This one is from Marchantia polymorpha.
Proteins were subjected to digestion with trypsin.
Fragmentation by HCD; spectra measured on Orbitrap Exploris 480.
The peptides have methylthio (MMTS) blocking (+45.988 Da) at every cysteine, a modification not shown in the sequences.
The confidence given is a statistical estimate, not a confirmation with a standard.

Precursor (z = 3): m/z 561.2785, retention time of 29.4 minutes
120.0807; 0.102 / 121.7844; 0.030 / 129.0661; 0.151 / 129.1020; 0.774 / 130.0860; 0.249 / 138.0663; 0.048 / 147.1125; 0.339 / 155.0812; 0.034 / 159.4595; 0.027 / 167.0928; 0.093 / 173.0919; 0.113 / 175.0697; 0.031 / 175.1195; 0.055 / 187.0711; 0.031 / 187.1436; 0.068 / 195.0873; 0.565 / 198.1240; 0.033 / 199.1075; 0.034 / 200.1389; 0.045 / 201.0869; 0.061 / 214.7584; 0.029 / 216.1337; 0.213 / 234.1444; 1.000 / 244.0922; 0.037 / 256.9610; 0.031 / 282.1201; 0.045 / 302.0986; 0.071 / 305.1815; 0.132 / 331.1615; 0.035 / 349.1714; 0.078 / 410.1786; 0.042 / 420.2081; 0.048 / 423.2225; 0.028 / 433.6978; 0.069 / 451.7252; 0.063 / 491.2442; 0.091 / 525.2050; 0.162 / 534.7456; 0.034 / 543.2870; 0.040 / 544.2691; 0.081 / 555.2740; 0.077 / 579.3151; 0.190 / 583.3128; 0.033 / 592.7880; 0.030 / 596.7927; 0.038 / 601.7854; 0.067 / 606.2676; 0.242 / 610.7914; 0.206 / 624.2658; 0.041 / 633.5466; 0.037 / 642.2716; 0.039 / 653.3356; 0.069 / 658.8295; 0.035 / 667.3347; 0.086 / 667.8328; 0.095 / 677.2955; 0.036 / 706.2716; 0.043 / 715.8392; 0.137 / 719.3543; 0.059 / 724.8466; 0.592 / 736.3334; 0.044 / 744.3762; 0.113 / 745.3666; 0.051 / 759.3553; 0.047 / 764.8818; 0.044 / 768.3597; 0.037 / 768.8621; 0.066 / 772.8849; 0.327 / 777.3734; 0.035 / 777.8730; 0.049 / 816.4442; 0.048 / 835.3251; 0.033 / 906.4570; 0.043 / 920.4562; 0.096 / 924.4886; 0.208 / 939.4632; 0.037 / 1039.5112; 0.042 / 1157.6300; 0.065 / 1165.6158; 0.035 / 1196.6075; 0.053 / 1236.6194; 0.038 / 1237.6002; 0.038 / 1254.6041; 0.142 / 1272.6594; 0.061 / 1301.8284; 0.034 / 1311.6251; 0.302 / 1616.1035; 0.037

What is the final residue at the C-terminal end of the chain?
K, lysine.

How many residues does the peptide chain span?
Peptide length = 17 residues.

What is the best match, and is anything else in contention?
HGSQDGGARPLGSLDSK (firm)

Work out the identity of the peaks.
147.1125 [y1+]; 234.1444 [y2+]; 349.1714 [y3+]; 816.4442 [y8+]; 1157.6300 [y12+]; 579.3151 [y12++]; 1272.6594 [y13+]; 744.3762 [y15++]; 772.8849 [y16++]; 195.0873 [b2+]; 282.1201 [b3+]; 410.1786 [b4+]; 525.2050 [b5+]; 433.6978 [b9++]; 610.7914 [b13++]; 667.3347 [b14++]; 724.8466 [b15++]; 768.3597 [b16++]; 129.1020 [y1-H2O+]; 130.0860 [y1-NH3+]; 216.1337 [y2-H2O+]; 331.1615 [y3-H2O+]; 601.7854 [b13-H2O++]; 715.8392 [b15-H2O++]; 759.3553 [b16-H2O++]; 167.0928 [a2+]; 555.2740 [prec-H2O+++]; 129.0661 [internal GA]; 244.0922 [internal QD]; 667.8328 [b14++ isotope]; 768.8621 [b16++ isotope]

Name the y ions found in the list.
y1, y2, y3, y8, y12, y13, y15 and y16.